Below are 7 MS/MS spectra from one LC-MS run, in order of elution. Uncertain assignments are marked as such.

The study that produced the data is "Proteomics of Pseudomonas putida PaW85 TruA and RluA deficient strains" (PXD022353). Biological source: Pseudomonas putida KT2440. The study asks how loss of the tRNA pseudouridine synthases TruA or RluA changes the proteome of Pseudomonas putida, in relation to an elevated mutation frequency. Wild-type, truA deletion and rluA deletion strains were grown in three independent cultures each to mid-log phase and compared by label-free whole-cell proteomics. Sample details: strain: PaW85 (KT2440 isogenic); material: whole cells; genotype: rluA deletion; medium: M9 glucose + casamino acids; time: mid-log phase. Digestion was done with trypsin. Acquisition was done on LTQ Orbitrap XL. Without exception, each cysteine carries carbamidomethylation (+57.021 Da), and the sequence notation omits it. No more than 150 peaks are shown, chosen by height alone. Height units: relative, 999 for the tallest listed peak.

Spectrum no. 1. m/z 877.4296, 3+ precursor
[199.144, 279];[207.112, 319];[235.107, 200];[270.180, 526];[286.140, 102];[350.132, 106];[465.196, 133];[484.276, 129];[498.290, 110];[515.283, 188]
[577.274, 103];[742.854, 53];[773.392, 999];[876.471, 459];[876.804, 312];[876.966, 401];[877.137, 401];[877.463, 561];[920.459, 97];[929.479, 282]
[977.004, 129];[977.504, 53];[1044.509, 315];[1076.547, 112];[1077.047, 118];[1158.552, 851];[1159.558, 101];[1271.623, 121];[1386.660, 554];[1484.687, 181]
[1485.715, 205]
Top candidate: YADQAQLELIYANYKNSEPEAAK picked at isotope +1 - 90%
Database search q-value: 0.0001; Neutral mass: 2629.267 Da (M+1 peak); Order not shown by the fragments: Y1-A2, A5-Q6, E8-I10, Y11-E18, P19-K23
Assignments:
a2	207.11
b2	235.11
b3	350.13
internal QLEL	484.28
y5	515.28
y13(2+)	742.85
y16(2+)	920.46
y17(2+)	977.00
y17(2+) isotope	977.50
y19(2+)	1076.55
y19(2+) isotope	1077.05
y13	1484.69

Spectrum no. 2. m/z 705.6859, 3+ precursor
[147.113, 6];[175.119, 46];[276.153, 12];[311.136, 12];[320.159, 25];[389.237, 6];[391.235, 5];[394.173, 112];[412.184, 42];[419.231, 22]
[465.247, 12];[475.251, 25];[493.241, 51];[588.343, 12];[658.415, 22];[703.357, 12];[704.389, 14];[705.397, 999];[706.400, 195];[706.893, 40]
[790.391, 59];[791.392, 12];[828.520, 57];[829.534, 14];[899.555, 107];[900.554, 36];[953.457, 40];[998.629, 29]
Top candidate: VGYVVIDVDAEYSDLAQEK picked at isotope +2 - 99%
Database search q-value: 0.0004; Neutral mass: 2114.036 Da (M+2 peak); Order not shown by the fragments: V1-Y3, V5-E11, A16-Q17
Assignments:
y1	147.11
y2	276.15
b3	320.16
a4	391.24
b4	419.23
y4	475.25
y5	588.34
y6	703.36
y7	790.39
y7 isotope	791.39
y8	953.46

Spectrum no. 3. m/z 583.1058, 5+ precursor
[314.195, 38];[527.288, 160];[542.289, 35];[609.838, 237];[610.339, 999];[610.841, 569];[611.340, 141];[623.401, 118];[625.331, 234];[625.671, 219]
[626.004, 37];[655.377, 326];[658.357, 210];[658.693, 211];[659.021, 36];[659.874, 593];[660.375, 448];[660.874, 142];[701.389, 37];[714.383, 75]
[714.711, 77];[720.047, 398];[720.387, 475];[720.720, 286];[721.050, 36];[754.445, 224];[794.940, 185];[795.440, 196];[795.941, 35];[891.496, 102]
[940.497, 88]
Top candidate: ASYGADKMNVATLGNVVSQLHMHVIVR picked at isotope +1 - 50%; or ASYGADKMN[+0.9840]VATLGNVVSQLHMHVIVR - 10%; or none of these - 40%
Neutral mass: 2910.493 Da (M+1 peak)
Assignments, assuming the first:
y10(2+)	610.34
y10(2+) isotope	610.84
y10(2+) 2nd isotope	611.34
y5	623.40
y11(2+)	659.87
y11(2+) isotope	660.38
y11(2+) 2nd isotope	660.87
y6	754.45
y14(2+)	794.94
y14(2+) isotope	795.44
y14(2+) 2nd isotope	795.94
y7	891.50

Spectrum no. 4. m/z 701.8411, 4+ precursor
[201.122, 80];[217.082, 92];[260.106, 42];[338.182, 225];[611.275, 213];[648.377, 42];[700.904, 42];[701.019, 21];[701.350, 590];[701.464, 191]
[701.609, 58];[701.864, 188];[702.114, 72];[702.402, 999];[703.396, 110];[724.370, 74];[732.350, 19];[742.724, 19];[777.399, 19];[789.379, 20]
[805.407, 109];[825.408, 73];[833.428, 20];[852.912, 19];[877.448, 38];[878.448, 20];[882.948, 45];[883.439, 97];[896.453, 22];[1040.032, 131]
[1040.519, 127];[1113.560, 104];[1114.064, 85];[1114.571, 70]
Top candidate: QMGEAVVTDDYSKEILQATLSADYR picked at isotope +1 - 90%
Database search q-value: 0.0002; Neutral mass: 2803.335 Da (M+1 peak); Order not shown by the fragments: Q1-M2, G3-Q17, S21-D23, Y24-R25
Assignments:
internal VT	201.12
internal TD	217.08
b2	260.11
y2	338.18
y5	611.28
y6	724.37
y7	825.41
y8	896.45
b19(2+)	1040.52

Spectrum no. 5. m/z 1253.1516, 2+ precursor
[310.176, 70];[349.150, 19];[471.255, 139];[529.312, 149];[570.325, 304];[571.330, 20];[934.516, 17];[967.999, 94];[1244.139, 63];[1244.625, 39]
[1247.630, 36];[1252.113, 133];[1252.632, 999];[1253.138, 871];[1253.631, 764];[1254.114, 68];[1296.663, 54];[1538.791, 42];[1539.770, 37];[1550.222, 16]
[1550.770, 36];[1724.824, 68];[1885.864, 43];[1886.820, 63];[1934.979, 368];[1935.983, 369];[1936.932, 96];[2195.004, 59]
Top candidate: LNKDVPIADIEGMISQHNPWVK picked at isotope +1 - 45%; or LNKDVPLADIEGMISQHNPWVK picked at isotope +1 - 45%
Neutral mass: 2504.289 Da (M+1 peak)
Assignments, assuming the first:
b4	471.26
y4	529.31
b5	570.33
b5 isotope	571.33
y17(2+)	968.00
parent-NH3(2+)	1244.14
y11	1296.66
y13	1538.79
y15	1724.82
y17	1934.98
y17 isotope	1935.98

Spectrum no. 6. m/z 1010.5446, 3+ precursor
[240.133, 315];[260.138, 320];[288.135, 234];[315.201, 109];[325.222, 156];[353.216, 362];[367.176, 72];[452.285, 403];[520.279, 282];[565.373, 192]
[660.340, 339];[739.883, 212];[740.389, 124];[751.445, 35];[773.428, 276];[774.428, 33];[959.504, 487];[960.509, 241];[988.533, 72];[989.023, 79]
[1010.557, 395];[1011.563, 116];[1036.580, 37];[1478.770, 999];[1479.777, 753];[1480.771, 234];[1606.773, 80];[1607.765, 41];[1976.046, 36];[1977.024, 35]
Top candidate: PAAIVIWTTTPWTIPANQALNIHPEFK - 90%
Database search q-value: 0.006; Neutral mass: 3028.612 Da; Order not shown by the fragments: P1-A3, P11-I14, P15-H23, P24-K27
Assignments:
b3	240.13
internal WT-CO	260.14
internal WT	288.14
a4	325.22
b4	353.22
b5	452.29
y4	520.28
b6	565.37
y13(2+)	739.88
y13(2+) isotope	740.39
b7	751.45
y17(2+)	988.53
b10-H2O	1036.58
y13	1478.77
y13 isotope	1479.78
y13 2nd isotope	1480.77
y17	1976.05

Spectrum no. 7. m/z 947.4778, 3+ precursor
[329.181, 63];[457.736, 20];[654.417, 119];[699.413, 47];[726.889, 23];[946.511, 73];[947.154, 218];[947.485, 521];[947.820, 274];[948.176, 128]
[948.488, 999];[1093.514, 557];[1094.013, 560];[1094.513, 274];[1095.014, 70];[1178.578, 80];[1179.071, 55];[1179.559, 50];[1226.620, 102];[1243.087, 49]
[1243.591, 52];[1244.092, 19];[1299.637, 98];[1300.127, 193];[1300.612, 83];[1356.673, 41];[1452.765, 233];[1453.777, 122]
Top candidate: KLLEGIPMSLAEFFSFDEPVREER picked at isotope +1 - 60%; or none of these - 40%
Neutral mass: 2839.412 Da (M+1 peak)
Assignments:
y7(2+)	457.74
b6	654.42
parent(3+)	947.15
parent(3+) isotope	947.49
parent(3+) 2nd isotope	947.82
y18(2+)	1093.51
y18(2+) isotope	1094.01
y18(2+) 2nd isotope	1094.51
y18(2+) 3rd isotope	1095.01
y20(2+)	1178.58
y20(2+) isotope	1179.07
y21(2+)	1243.09
y21(2+) isotope	1243.59
y21(2+) 2nd isotope	1244.09
y22(2+)	1299.64